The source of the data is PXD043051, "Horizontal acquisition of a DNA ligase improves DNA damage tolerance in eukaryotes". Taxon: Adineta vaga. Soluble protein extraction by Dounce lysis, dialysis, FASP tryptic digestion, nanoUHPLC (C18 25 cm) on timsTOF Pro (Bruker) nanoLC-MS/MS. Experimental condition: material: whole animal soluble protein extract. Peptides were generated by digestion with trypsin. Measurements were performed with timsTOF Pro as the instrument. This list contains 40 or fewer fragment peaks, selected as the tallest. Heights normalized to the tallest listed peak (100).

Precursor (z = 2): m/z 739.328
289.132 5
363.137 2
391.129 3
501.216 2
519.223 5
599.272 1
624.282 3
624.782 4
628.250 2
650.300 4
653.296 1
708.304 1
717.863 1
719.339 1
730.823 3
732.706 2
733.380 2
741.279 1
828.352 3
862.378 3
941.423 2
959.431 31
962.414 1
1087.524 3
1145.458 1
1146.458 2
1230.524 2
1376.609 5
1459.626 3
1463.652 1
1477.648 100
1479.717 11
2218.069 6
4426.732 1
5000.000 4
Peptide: TEC(+57.02)KPPDGMEWK, probability 99%
Mods: carbamidomethylation on C3
Formula: C63H96N16O21S2
Intensity explained: 78%
Neutral mass: 1476.641 Da
Interpreted peaks: {"650.300": "y5", "862.378": "y7", "959.431": "y8", "1087.524": "y9", "624.282": "y10²⁺", "1376.609": "y11", "391.129": "b3", "519.223": "b4", "828.352": "b7", "1145.458": "b10", "941.423": "y8-H2O", "1230.524": "y10-NH3", "501.216": "b4-H2O", "363.137": "a3", "1477.648": "precursor", "624.782": "y10²⁺ 13C", "1146.458": "b10 13C"}